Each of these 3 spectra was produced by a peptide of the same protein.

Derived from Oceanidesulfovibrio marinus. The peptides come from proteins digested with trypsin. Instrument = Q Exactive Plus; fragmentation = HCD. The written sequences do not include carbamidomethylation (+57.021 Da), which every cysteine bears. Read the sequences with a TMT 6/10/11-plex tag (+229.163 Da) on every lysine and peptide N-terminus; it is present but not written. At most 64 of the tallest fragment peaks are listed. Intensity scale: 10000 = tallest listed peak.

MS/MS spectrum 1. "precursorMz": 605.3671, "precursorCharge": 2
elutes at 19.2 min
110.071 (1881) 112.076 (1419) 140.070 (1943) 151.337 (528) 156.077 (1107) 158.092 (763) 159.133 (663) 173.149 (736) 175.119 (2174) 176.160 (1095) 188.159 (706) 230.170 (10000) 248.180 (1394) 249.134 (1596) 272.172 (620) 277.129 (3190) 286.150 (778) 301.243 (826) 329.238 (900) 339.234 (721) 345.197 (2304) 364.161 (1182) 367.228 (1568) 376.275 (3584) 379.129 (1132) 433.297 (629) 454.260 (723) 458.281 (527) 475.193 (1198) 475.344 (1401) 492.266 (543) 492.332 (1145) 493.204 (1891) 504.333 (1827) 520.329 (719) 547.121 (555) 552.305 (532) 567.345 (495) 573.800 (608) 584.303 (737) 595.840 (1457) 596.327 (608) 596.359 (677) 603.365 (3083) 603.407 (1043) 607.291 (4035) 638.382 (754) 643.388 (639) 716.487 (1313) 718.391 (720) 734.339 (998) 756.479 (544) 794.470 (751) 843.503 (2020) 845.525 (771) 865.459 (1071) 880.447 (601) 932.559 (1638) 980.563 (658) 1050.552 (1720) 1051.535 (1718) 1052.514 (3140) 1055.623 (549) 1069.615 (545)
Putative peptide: HSIAVGIGAR - 99%
Assigned peaks:
175.12 → y1+
643.39 → y7+
843.50 → y9+
367.23 → b1+
454.26 → b2+
567.35 → b3+
638.38 → b4+
794.47 → b6+
158.09 → y1-NH3+
286.15 → y3-NH3+
339.23 → a1+
596.36 → prec-H2O++
110.07 → imm. H
230.17 → intact tag

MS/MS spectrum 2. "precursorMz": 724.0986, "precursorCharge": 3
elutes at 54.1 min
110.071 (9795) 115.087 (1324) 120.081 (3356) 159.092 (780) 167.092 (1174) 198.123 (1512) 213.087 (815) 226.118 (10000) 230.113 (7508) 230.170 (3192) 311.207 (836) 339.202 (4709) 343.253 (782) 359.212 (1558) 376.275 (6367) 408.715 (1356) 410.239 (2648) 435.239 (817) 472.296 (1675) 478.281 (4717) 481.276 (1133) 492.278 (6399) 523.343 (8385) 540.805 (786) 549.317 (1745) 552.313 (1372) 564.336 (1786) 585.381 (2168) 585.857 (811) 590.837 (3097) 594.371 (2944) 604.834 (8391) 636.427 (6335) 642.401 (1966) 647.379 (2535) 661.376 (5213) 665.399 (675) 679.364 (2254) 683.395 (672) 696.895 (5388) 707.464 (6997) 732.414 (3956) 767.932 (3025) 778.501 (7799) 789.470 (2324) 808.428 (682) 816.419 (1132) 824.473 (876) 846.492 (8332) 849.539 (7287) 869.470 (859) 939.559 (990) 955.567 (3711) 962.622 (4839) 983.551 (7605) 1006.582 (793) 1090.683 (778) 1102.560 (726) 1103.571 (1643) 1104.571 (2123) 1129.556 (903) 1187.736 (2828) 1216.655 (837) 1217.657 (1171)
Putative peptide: ELLGFGHPQLAAALFK - 99%
Assigned peaks:
376.28 → y1+
523.34 → y2+
636.43 → y3+
707.46 → y4+
778.50 → y5+
849.54 → y6+
962.62 → y7+
1090.68 → y8+
1187.74 → y9+
594.37 → y9++
359.21 → b1+
472.30 → b2+
585.38 → b3+
642.40 → b4+
789.47 → b5+
846.49 → b6+
983.55 → b7+
492.28 → b7++
540.81 → b8++
604.83 → b9++
661.38 → b10++
696.90 → b11++
732.41 → b12++
767.93 → b13++
824.47 → b14++
585.86 → y9-NH3++
198.12 → int(PQ-CO)
226.12 → int(PQ)
339.20 → int(PQL)
410.24 → int(PQLA)
481.28 → int(PQLAA)
552.31 → int(PQLAAA)
110.07 → imm. H
120.08 → imm. F
230.17 → intact tag

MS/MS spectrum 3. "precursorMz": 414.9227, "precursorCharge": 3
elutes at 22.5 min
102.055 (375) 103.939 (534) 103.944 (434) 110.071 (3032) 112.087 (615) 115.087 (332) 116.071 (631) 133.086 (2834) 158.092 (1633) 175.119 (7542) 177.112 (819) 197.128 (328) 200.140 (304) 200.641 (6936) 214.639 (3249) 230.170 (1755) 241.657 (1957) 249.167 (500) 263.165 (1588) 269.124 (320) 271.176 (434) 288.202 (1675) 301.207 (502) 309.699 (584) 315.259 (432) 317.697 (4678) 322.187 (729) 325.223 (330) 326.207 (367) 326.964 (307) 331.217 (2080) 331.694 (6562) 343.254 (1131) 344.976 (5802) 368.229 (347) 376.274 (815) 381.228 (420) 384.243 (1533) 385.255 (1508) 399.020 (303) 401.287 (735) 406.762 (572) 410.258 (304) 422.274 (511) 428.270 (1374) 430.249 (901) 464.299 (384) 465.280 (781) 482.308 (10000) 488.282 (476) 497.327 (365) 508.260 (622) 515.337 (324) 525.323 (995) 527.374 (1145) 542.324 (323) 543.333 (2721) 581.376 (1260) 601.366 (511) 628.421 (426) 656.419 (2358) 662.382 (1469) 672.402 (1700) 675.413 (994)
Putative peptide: TPPHVPPLR - 99%
Assigned peaks:
175.12 → y1+
288.20 → y2+
385.26 → y3+
482.31 → y4+
241.66 → y4++
581.38 → y5+
331.22 → b1+
428.27 → b2+
525.32 → b3+
662.38 → b4+
331.69 → b4++
381.23 → b5++
158.09 → y1-NH3+
271.18 → y2-NH3+
368.23 → y3-NH3+
464.30 → y4-H2O+
465.28 → y4-NH3+
410.26 → b2-H2O+
497.33 → a3+
197.13 → int(VP)
110.07 → imm. H
112.09 → imm. R-NH3
230.17 → intact tag

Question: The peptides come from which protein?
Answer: HDOD domain-containing protein (DQK91_14645, A0A6P1ZI06).

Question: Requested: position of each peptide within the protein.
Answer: TPPHVPPLR (170-178), HSIAVGIGAR (288-297), ELLGFGHPQLAAALFK (353-368).

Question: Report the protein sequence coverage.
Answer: In residues: 35 of 458, or 8%.